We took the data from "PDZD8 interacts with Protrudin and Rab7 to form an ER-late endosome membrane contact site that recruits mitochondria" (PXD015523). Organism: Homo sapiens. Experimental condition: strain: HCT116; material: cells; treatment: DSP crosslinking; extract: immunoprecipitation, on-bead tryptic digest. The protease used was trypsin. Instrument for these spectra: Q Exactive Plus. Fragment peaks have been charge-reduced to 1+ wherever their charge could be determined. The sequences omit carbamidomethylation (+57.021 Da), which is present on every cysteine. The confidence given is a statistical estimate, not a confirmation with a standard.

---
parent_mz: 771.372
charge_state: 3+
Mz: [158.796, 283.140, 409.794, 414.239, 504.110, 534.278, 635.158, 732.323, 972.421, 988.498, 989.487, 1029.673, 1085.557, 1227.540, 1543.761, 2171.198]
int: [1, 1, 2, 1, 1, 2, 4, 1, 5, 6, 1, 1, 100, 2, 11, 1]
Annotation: y9 (988.498); y10 (1085.557); b9 (972.421); b12 (1227.540); y10-H2O++ (534.278); b3-H2O (283.140)
Assignment: ATQLQGDEEPSAPPTSTQAQQK, uncertain
Neutral mass: 2311.094 Da